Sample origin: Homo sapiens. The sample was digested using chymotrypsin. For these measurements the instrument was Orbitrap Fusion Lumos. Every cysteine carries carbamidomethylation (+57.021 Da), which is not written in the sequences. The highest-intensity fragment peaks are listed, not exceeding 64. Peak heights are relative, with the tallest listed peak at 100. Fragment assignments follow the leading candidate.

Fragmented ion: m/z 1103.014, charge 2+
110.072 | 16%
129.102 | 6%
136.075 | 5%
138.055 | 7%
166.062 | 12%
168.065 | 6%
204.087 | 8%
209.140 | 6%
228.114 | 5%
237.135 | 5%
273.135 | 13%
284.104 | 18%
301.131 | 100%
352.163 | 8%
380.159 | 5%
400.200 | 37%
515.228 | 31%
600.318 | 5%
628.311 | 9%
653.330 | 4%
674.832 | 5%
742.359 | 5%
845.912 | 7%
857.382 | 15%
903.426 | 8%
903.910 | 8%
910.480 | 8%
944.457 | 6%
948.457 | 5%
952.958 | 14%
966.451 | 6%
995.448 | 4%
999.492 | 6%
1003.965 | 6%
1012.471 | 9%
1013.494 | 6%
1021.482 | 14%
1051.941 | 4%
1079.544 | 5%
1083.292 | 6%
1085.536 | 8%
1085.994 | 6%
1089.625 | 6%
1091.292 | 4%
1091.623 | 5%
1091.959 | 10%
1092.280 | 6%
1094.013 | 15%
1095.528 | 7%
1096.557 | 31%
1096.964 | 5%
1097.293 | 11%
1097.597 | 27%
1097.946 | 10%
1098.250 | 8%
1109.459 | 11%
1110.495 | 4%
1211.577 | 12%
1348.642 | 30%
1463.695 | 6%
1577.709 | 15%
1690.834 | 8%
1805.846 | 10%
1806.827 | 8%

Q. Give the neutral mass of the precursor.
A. It comes to 2204.013 Da, via (m/z − 1.00728) × 2.

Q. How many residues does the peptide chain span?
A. The peptide has 17 residues.

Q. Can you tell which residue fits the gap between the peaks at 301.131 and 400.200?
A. The residue matching the gap of 99.069 is valine (V), residue mass 99.068.

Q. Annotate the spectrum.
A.
* 653.330 = y5
* 910.480 = y7 +TR
* 1096.557 = y8 +W
* 1211.577 = y9 +D
* 1348.642 = y10 +H
* 674.832 = y10++
* 1463.695 = y11 +D
* 1577.709 = y12 +N
* 1690.834 = y13 +I
* 845.912 = y13++
* 1805.846 = y14 +D
* 903.426 = y14++
* 952.958 = y15++ +V
* 1021.482 = y16++ +H
* 301.131 = b2 +YH
* 400.200 = b3 +V
* 515.228 = b4 +D
* 628.311 = b5 +I
* 742.359 = b6 +N
* 857.382 = b7 +D
* 1109.459 = b9 +HD
* 948.457 = b15++
* 1012.471 = b16++ +Q
* 1079.544 = y8-NH3
* 944.457 = y15-NH3++
* 1003.965 = b16-NH3++
* 273.135 = a2
* 600.318 = a5
* 1094.013 = precursor-H2O++
* 209.140 = internal HV-CO
* 237.135 = internal HV
* 352.163 = internal HVD
* 110.072 = imm H
* 136.075 = imm Y
* 1806.827 = y14 M+1

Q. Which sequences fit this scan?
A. YHVDINDHDWTRKSQQY, 0.99

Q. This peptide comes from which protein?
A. Semenogelin-2 (SEMG2, Q02383), residues 69 to 85.

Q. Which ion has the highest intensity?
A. For m/z 301.131, the assignment is b2: the first 2 residues (YH), charge 1+.

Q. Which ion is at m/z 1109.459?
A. It is b9 at m/z 1109.459: the first 9 residues (YHVDINDHD), charge 1+.

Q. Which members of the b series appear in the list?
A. b2, b3, b4, b5, b6, b7, b9, b15 and b16.